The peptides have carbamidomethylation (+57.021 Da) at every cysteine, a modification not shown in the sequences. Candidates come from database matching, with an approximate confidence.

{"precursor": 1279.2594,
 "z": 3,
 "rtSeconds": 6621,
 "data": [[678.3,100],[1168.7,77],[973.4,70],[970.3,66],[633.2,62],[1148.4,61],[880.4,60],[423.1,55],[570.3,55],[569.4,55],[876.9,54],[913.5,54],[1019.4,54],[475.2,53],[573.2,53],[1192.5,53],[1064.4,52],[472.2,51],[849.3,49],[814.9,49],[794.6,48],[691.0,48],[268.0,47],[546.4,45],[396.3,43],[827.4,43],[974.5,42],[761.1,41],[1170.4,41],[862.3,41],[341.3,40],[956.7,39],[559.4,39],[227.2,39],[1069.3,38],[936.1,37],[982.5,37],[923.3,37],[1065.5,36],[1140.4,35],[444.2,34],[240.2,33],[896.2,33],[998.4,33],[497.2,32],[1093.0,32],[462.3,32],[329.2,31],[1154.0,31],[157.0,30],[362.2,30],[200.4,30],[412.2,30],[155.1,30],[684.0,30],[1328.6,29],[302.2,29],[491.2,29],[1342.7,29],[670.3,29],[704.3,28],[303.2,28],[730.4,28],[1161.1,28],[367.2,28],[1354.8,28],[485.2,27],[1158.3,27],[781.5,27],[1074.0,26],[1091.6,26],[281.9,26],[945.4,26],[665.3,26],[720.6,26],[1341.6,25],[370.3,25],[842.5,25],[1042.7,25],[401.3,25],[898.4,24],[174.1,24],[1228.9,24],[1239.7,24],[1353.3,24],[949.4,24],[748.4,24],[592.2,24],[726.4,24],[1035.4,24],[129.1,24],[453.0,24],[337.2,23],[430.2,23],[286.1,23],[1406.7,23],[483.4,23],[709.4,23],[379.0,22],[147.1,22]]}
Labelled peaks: {"147.1": "y1", "475.2": "y4", "546.4": "y5", "633.2": "y6", "973.4": "y9", "1140.4": "y10", "720.6": "y13++", "956.7": "y17++", "1064.4": "y19++", "367.2": "b3", "569.4": "b5", "670.3": "b6", "880.4": "b8", "1168.7": "b11", "1354.8": "b12", "1091.6": "b20++", "1148.4": "b21++", "730.4": "y7-NH3", "1341.6": "y13-H3PO4", "129.1": "a1 or y1-H2O", "1342.7": "y12 or y25-H3PO4++", "974.5": "y9 13C"}
Shortlist:
#1 RPLSDTPISSNWNSPGITEENTPSDS(+79.97)PENSATNLK | 85%
#2 RPLSDTPISSNWNSPGITEENTPS(+79.97)DSPENSATNLK | 5%
Elemental formula: C157H248N45O65P; Calculated monoisotopic mass: 3834.7222 Da; Mass error: +8.9 ppm; Bond coverage: 17 of 34; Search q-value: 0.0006; Source protein: 6-phosphofructo-2-kinase 1 (PFK26, P40433); Location: 67-101; Observed mass: 3834.756 Da; Order taken from the database: R1-L3, S4-D5, P7-I8, S9-N11, N13-G16, I17-T18, P23-D25, P27-N29, T32-L34

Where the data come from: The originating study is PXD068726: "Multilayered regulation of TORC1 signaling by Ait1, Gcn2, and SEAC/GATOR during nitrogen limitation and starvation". The sample was prepared from Saccharomyces cerevisiae. The proteins underwent trypsin digestion. Recorded on Orbitrap Fusion Lumos. The fragment scans are low resolution (about ±0.5 m/z).